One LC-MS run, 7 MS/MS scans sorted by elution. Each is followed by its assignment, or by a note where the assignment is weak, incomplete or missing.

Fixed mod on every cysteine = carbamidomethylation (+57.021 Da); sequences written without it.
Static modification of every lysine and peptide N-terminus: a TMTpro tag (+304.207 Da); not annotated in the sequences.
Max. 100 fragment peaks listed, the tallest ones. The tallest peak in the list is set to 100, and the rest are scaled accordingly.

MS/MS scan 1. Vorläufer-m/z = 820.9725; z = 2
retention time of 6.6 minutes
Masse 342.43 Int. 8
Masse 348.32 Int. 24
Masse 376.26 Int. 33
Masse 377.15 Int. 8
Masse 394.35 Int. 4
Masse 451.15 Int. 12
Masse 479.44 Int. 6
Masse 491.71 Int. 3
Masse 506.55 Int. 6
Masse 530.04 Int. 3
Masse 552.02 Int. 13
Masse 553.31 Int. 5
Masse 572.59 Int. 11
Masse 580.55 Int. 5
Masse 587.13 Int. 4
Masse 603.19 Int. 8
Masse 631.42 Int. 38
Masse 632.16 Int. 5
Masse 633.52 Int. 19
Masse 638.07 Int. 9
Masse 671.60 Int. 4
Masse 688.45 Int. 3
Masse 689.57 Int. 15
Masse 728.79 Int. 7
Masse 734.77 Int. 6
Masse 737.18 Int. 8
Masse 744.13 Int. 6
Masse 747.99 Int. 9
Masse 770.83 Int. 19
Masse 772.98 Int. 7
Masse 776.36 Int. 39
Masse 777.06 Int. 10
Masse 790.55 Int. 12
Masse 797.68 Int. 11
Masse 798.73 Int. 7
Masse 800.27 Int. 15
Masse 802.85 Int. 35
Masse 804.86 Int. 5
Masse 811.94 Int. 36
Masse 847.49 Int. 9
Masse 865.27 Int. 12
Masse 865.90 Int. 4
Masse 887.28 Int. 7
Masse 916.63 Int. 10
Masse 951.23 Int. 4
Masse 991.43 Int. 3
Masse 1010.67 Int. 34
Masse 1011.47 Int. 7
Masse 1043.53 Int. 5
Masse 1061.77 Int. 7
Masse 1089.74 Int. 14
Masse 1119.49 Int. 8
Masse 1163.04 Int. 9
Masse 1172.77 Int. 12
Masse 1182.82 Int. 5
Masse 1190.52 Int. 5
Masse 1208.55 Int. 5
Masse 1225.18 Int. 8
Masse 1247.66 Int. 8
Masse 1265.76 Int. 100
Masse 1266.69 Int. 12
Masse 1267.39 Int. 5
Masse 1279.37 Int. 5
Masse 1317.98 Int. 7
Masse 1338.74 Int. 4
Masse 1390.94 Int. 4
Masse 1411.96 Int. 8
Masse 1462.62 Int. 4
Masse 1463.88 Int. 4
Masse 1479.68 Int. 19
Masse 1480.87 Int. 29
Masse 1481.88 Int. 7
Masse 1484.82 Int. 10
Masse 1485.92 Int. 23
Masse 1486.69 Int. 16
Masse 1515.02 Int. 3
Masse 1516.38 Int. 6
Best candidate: APGTPHSHTK
ID confidence: 0.99
Mass error: +0.8 ppm | Taxon: Mus musculus
Peak annotations:
ion	m/z
y9	1265.76
y4	776.36
b4	631.42
precursor-H2O^2	811.94
y6	1010.67
b1	376.26
a1	348.32
y9^2	633.52
y3	689.57
b8	1089.74
y9 M+1	1266.69
b6	865.27
b9-H2O	1172.77
y1	451.15
b6-H2O	847.49
b1 M+1	377.15
y9-H2O	1247.66
b9	1190.52

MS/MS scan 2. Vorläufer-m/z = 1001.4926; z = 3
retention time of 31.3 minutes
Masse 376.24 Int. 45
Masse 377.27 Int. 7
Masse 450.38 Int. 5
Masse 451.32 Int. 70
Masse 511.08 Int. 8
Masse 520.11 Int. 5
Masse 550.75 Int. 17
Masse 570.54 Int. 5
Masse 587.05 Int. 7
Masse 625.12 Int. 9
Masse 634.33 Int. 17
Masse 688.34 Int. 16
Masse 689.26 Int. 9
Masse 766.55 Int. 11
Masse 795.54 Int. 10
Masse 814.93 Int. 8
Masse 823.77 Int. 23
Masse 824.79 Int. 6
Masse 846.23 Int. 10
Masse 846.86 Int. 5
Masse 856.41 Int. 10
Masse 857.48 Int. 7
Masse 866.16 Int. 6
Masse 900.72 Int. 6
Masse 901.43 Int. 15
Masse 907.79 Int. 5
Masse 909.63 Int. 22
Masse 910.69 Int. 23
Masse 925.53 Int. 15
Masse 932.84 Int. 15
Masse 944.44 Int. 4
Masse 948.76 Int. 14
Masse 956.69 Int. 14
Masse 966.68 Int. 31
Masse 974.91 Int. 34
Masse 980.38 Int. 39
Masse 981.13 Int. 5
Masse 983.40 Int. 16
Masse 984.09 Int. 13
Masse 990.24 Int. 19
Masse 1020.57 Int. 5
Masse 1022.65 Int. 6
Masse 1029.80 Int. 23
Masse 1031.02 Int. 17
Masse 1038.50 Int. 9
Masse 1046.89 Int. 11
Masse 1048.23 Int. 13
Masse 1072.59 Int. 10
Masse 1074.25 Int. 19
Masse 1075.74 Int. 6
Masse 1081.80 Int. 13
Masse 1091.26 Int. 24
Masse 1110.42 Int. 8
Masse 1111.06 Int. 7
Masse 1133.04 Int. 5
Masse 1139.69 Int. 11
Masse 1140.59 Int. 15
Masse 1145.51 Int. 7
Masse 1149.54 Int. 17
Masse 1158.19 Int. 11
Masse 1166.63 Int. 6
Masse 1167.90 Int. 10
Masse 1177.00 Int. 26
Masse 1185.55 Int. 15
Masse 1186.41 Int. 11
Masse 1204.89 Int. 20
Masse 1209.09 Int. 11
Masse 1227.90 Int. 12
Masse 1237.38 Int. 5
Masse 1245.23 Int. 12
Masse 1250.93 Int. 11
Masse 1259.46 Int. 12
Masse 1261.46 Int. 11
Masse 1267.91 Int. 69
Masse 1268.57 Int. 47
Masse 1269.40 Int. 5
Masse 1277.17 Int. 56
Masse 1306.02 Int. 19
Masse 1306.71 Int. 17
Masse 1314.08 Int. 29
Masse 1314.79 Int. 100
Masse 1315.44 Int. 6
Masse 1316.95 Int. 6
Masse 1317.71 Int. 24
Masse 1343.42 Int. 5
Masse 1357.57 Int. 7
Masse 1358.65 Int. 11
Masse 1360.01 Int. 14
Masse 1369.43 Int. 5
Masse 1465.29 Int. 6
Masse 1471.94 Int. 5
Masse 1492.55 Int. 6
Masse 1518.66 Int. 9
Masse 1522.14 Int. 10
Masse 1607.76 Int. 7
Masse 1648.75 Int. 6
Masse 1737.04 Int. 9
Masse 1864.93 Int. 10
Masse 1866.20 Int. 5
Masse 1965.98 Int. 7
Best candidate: APNTPASGANGDGSM[+15.9949]SQTQSGS[+27.9949]TVK
ID confidence: 0.35
Alternative assignments: APNTPASGANGDGSM[+15.9949]SQTQS[+27.9949]GSTVK - 0.30; APNTPASGANGDGSM[+15.9949]SQTQSGST[+27.9949]VK - 0.20
The fragments leave the site open.
Taxon: Achromobacter lyticus
Peak annotations (best match):
ion	m/z
y1	451.32
y9	1267.91
b1	376.24
y16^2	966.68
b22^2	1177.00
y5 or y13^2	823.77
y6	910.69
y15^2	909.63
y19^2	1074.25
y2	550.75
b18^2	983.40
b17^2	932.84
b7-H2O	925.53
b20-H2O^2	1081.80
y8	1139.69
y4	766.55
y21^2	1158.19
y9-NH3	1250.93
b22-H2O^2 or b10-H2O	1167.90
b1 M+1	377.27
b15	1648.75
y15-H2O^2	900.72
y7^2	520.11

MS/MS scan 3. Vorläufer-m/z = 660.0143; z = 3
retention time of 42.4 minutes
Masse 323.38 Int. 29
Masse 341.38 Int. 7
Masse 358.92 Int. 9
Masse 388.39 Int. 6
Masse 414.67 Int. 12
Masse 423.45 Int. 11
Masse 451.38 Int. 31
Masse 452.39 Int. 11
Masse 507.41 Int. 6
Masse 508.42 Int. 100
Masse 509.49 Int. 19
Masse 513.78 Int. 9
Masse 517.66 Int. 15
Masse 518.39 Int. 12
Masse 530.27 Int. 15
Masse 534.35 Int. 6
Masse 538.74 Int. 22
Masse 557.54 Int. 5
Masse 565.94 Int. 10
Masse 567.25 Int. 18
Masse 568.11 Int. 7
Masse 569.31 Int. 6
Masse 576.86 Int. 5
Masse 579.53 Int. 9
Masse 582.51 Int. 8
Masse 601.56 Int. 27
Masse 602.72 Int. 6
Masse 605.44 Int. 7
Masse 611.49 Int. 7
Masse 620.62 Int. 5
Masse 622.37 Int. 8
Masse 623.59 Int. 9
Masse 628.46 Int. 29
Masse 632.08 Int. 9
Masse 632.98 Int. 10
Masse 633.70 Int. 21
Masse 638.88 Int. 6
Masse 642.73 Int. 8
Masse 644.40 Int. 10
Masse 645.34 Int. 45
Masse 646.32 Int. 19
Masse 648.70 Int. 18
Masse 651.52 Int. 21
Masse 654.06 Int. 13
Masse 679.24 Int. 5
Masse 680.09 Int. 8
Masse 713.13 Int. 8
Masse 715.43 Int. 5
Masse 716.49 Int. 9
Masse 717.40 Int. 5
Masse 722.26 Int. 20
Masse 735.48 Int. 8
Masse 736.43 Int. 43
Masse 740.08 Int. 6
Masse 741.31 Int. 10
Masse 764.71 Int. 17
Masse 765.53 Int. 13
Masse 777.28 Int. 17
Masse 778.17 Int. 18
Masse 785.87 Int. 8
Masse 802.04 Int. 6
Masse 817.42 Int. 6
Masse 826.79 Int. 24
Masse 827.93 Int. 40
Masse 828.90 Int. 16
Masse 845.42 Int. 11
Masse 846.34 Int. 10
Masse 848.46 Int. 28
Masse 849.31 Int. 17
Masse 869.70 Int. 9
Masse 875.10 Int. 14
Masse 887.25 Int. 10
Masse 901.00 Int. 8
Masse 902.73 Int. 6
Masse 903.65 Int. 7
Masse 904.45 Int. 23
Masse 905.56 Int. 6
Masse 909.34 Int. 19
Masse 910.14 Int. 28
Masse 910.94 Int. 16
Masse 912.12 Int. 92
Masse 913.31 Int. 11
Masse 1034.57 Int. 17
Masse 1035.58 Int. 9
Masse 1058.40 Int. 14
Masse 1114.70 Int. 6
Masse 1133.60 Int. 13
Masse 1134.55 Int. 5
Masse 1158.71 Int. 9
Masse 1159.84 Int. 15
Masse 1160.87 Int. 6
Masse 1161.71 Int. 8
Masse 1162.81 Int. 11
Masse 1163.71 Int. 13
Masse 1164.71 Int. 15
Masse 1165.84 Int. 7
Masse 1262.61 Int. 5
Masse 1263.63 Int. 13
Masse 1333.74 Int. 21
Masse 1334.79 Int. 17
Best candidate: AS[+27.9949]NGDAWVEAHGK
ID confidence: 0.85
Mass error: +0.5 ppm | Taxon: Mus musculus
Peak annotations:
ion	m/z
y2	508.42
y3 or b4-NH3	645.34
y1	451.38
y3-NH3	628.46
y3^2	323.38
b6	848.46
y8^2	601.56
b10	1333.74
y2 M+1	509.49
b8^2	567.25
b10 M+1	1334.79
b12^2	764.71
b6 M+1	849.31
b7	1034.57
b8	1133.60
precursor-H2O^3	654.06
y5^2	423.45
y5	845.42
y1 M+1	452.39
b4-H2O	644.40
y7^2	565.94
y4^2	358.92
b9^2	632.08
b7 M+1	1035.58
y4	716.49
b3	605.44
y12^2	802.04
b9	1262.61
b8 M+1	1134.55

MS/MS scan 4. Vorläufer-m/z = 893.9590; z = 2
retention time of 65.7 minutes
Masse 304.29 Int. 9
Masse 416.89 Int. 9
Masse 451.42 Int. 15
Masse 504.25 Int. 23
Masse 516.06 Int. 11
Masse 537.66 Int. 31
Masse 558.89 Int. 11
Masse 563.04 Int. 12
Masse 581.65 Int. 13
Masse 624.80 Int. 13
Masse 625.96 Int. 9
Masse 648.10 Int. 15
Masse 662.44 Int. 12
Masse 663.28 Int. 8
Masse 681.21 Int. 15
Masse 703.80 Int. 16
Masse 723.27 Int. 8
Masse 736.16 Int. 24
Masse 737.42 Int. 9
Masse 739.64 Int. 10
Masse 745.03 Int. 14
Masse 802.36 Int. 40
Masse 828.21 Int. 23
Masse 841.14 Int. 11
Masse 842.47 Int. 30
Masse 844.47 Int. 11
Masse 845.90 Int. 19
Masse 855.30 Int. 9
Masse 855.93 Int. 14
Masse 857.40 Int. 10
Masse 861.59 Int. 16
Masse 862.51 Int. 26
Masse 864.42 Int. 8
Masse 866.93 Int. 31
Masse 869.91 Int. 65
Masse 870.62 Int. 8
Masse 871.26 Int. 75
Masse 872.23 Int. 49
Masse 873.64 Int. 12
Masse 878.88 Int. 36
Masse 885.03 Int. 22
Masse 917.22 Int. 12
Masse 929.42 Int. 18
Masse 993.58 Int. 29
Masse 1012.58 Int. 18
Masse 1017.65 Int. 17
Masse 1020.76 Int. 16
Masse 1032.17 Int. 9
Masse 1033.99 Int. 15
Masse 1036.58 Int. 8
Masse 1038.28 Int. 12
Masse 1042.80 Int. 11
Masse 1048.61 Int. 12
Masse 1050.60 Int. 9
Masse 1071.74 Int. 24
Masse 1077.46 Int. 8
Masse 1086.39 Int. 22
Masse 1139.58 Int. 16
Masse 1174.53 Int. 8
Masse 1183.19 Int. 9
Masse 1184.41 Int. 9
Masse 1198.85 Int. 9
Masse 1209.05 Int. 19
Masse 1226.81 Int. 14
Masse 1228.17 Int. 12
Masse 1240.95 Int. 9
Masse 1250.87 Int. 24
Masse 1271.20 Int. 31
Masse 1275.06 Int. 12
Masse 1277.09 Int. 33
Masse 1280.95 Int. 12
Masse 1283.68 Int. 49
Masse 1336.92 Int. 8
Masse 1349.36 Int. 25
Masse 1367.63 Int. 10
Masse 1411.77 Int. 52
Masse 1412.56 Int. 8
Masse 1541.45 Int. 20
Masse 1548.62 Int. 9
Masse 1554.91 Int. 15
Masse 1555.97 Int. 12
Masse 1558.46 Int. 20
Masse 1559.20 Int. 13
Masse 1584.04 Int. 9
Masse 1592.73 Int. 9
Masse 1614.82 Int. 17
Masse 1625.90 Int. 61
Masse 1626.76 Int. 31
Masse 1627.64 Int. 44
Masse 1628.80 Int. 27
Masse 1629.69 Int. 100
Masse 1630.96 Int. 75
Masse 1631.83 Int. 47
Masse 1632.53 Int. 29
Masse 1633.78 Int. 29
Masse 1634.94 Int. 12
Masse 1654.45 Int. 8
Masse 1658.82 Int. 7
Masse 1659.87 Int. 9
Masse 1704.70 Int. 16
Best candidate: unassigned

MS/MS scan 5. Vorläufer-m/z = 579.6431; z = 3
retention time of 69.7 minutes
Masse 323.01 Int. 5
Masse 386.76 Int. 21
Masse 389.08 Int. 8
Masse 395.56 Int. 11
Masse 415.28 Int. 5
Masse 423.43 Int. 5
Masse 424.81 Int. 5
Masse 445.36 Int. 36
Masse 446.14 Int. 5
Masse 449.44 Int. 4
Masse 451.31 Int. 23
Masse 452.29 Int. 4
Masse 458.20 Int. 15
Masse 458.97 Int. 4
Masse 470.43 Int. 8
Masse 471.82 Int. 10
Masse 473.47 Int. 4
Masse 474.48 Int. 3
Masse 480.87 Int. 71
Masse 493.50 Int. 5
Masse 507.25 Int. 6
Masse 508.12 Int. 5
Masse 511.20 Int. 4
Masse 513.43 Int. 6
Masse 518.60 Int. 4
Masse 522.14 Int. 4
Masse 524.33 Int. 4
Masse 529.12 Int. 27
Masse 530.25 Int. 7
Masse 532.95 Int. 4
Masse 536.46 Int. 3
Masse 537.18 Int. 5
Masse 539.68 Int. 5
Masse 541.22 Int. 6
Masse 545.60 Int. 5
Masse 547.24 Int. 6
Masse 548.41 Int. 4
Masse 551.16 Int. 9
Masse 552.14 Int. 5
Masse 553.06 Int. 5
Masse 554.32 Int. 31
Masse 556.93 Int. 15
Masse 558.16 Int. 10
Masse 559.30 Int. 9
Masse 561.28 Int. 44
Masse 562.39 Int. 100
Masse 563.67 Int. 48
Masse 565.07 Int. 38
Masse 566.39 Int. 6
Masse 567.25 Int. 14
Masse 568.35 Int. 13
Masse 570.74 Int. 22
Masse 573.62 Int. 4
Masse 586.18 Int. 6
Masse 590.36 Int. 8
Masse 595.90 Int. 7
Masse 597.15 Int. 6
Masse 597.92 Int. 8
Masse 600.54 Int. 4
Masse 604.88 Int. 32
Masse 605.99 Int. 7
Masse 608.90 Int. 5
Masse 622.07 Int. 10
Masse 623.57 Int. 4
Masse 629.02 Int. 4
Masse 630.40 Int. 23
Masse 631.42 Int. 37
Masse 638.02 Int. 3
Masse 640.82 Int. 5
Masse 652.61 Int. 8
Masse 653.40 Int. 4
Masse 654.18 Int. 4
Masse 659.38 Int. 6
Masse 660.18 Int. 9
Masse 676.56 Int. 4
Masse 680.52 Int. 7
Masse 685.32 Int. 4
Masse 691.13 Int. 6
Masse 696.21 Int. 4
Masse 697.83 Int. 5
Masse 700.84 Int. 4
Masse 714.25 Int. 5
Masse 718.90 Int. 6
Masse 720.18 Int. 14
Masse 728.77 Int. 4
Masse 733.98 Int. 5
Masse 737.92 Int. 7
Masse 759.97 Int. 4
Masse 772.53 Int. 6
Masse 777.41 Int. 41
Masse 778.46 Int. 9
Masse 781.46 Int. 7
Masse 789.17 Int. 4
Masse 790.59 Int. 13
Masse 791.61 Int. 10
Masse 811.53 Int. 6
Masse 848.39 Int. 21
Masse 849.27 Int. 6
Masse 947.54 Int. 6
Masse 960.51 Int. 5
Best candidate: TTPSVVAFTADGE[-18.0106]R
ID confidence: 0.55
Alternative assignments: TTPSVVAFTAD[-18.0106]GER - 0.15; TTPSVVAFT[-18.0106]ADGER - 0.15
The fragments leave the site open.
Taxon: Mus musculus
Peak annotations (best match):
ion	m/z
b7^2	480.87
y7	777.41
b10-H2O^2	631.42
b9^2	604.88
b8^2	554.32
y5	529.12
y6	630.40
y8	848.39
y4	458.20
y11^2	567.25
b5	790.59
b7-H2O^2	471.82
y7 M+1	778.46
y7^2	389.08
y5 M+1	530.25
b2	507.25
y9	947.54
y8 M+1	849.27
b7	960.51

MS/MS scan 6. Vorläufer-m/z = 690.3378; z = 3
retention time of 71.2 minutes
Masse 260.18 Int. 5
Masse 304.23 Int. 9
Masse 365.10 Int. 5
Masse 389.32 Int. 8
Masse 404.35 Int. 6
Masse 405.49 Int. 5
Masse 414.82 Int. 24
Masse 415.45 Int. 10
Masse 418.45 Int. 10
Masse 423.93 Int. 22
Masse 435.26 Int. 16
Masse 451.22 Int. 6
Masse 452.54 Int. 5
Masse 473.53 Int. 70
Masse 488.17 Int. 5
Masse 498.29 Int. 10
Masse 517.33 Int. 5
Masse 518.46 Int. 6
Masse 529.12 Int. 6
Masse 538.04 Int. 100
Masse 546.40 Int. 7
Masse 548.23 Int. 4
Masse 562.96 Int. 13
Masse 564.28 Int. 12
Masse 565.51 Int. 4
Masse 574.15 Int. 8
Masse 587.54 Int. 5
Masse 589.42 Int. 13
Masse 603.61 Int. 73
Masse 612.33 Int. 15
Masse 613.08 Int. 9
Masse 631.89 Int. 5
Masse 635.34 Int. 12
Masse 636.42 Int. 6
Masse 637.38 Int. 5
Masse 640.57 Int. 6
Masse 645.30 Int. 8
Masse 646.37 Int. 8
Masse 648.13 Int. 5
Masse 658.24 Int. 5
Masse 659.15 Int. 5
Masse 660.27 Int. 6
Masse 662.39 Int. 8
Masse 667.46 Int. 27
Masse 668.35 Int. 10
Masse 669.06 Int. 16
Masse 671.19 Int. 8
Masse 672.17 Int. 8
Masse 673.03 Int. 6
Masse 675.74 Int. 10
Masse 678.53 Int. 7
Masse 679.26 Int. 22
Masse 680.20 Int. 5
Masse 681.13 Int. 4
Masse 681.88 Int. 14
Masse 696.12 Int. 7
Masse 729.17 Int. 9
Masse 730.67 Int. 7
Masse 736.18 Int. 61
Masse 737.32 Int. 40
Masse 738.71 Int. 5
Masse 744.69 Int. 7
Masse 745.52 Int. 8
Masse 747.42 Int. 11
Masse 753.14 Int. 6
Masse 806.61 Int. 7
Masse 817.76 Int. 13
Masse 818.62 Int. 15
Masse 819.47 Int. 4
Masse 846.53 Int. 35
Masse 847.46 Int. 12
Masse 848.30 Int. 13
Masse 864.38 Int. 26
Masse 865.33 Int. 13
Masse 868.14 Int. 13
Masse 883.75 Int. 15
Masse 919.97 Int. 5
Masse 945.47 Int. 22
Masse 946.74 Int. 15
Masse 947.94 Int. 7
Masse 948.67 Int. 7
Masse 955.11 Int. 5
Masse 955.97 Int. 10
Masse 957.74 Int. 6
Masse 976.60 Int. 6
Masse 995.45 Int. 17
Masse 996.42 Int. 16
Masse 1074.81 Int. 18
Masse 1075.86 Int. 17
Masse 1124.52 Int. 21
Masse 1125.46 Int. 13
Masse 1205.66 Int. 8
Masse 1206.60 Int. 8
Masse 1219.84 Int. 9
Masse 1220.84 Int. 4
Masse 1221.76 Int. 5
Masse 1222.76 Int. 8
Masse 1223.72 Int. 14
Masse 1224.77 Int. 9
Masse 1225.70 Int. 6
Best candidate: IQGGSVVEMQGDEMT[+27.9949]R
ID confidence: 0.90
Mass error: +1.3 ppm | Taxon: Mus musculus
Peak annotations:
ion	m/z
b8^2	538.04
b9^2 or b3	603.61
b7^2	473.53
y6	736.18
b6	846.53
b10^2	667.46
y7	864.38
b7	945.47
y5	679.26
y9	1124.52
b8	1074.81
y8	995.45
y3	435.26
b14^2	883.75
y10^2	612.33
y10	1223.72
y9 M+1	1125.46
y7 M+1	865.33
y9^2	562.96
y4	564.28
b6 M+1	847.46
b5	747.42
y8^2	498.29
b1	418.45
y2	304.23
y10 M+1	1224.77
b9	1205.66
b2	546.40
a2	518.46
y5 M+1	680.20

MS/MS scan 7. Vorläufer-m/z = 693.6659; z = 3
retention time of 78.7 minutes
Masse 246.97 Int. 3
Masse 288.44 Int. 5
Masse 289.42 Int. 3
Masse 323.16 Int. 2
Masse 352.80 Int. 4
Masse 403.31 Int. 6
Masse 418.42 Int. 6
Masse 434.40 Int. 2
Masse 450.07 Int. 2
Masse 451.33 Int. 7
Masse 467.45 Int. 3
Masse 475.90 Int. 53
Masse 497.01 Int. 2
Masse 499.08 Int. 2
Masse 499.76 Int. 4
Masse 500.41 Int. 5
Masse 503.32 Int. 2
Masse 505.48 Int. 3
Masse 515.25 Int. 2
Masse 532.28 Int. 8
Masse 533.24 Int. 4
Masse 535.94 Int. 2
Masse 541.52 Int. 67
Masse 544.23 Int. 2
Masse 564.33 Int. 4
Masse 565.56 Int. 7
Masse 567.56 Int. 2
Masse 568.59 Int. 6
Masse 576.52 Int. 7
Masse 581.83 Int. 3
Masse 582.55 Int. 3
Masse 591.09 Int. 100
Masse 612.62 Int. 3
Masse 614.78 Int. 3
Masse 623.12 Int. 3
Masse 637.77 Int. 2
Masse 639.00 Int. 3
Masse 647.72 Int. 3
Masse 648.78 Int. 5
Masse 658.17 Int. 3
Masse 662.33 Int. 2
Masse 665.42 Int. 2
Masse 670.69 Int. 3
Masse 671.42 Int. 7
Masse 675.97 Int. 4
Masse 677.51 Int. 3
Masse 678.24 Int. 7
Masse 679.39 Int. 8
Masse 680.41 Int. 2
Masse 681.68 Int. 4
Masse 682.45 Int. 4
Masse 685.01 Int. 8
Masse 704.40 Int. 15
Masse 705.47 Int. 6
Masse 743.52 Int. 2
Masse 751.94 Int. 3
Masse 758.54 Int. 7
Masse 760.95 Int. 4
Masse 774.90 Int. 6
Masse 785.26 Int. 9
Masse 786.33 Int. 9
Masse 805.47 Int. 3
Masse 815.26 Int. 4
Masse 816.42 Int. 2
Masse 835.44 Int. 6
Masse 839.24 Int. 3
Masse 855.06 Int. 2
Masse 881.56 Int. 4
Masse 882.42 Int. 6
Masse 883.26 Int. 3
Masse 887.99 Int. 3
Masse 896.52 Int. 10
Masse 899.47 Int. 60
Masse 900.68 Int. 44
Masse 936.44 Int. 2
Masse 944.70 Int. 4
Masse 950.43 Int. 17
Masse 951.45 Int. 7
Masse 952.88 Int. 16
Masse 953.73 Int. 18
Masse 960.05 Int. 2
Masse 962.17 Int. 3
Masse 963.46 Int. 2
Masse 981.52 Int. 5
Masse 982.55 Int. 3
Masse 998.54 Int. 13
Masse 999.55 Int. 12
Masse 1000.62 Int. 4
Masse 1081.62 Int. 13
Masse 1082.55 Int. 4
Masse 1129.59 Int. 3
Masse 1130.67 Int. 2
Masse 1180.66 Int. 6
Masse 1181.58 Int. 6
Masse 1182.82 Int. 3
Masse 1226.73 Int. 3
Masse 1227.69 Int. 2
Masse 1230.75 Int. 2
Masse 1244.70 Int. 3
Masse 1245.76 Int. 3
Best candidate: EAAQMDMVND[-18.0106]GVEDLR
ID confidence: 0.75
Alternative assignments: EAAQMDMVNDGVE[-18.0106]DLR - 0.05
The fragments leave the site open.
Taxon: Mus musculus
Peak annotations (best match):
ion	m/z
b8^2	591.09
b7^2	541.52
y8	899.47
b6^2	475.90
b6	950.43
b15^2	952.88
b4	704.40
b7	1081.62
y9	998.54
b14^2	896.52
y7	785.26
y4	532.28
y12-H2O^2	679.39
b6 M+1	951.45
b4 M+1	705.47
y3	403.31
b5	835.44
b8	1180.66
b7 M+1	1082.55
y9^2	499.76
y4 M+1	533.24
y10	1129.59
y10 M+1	1130.67

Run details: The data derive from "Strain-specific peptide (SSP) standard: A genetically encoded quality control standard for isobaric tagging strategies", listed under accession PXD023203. organism=Mus musculus. A TMTpro 16-plex reference sample built from liver proteomes of eight genetically divergent mouse strains serves as a standard to measure reporter-ion interference, using peptides carrying strain-specific missense variants. The same mixed standard was injected in triplicate with three acquisition methods (high-resolution MS2, SPS-MS3, real-time-search MS3), each with and without FAIMS ion mobility. Sample details: material: liver; mixed channels: liver from 8 mouse strains (129S1/SvImJ, A/J, C57BL/6J, CAST/EiJ, NOD/ShiLtJ, NZO/HlLtJ, PWK/PhJ, WSB/EiJ). Proteins were proteolysed with trypsin. The spectra come from Orbitrap Eclipse, and fragmentation was by CID. Fragment m/z values are accurate only to about 0.5.